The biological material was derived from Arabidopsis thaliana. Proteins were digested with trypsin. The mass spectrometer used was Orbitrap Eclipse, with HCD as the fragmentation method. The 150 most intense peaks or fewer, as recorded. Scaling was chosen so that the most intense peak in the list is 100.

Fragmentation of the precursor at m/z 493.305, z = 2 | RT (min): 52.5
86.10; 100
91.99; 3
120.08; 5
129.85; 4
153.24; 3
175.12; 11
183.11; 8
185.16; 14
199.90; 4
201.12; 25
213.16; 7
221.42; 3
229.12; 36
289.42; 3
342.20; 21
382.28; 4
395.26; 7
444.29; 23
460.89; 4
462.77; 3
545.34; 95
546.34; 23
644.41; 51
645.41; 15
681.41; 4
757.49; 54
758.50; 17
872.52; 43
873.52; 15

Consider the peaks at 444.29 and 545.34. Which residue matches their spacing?
Gap of 101.05 observed, consistent with residue mass 101.05 for threonine (T).

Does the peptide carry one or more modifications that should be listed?
No.

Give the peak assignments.
m/z 175.12: y1+ +R
m/z 444.29: y4+ +GIV
m/z 545.34: y5+ +T
m/z 644.41: y6+ +V
m/z 757.49: y7+ +L
m/z 872.52: y8+ +D
m/z 229.12: b2+ +ID
m/z 342.20: b3+ +L
m/z 201.12: a2+
m/z 185.16: int. LV-CO
m/z 213.16: int. LV
m/z 86.10: imm. L/I
m/z 546.34: y5+ isotope
m/z 645.41: y6+ isotope
m/z 758.50: y7+ isotope
m/z 873.52: y8+ isotope

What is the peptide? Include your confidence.
IDLVTGIVR
Reliability: secure, 99%

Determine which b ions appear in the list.
b2 and b3.

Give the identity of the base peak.
m/z 86.10 = imm. L/I; the immonium ion of leucine or isoleucine.

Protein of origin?
Probable carotenoid cleavage dioxygenase 4, chloroplastic (CCD4, O49675), residues 446 to 454 (other genes whose proteins hold it: 2).

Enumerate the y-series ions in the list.
y1, y4, y5, y6, y7 and y8.